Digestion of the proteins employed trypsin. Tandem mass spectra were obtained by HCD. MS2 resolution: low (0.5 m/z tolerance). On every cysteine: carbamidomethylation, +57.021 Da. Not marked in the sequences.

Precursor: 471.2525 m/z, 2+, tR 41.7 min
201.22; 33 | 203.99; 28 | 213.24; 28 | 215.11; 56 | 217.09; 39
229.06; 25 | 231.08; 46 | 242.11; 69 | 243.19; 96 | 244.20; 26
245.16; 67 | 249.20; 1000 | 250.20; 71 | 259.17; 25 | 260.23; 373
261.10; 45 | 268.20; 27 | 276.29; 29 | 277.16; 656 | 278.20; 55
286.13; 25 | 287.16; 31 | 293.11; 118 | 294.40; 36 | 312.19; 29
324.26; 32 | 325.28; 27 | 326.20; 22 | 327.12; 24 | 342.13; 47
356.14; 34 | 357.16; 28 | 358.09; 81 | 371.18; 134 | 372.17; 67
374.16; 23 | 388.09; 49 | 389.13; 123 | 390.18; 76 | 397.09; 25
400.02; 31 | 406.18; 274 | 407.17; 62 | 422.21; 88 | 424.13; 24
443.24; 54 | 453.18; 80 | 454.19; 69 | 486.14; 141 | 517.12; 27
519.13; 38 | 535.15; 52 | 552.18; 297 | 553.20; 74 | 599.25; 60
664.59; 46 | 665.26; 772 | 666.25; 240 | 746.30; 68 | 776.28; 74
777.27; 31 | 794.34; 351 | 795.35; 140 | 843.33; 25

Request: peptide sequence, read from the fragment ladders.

A neutral mass of 940.490 Da follows from the precursor at m/z 471.2525 with charge 2+.

y ladder from the C-terminus, baseline water + proton = 19.018:
y2 260.23: +241.21 = a gap that could be K/Q + L/I
y3 389.13: +128.90 = E
y4 552.18: +163.05 = Y
y5 665.26: +113.08 = L/I
y6 794.34: +129.08 = E
Last y -> MH+ (whole peptide): 147.16 = F

So far the sequence reads FELYE<241.21>, with masses in place of the unread parts. Leu and Ile weigh the same, so both are written L.

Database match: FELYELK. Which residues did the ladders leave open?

241.21 Da is LK, whose residues add up to 241.179.
Total: 940.491 Da calculated, 940.490 Da from the precursor.

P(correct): 99%
Peak identities:
y2-H2O	242.11
y2-NH3	243.19
a2	249.20
b2-H2O	259.17
y2	260.23
b2	277.16
y3-H2O	371.18
y3	389.13
y4	552.18
y5	665.26
y5 M+1	666.25
y6-H2O	776.28
y6	794.34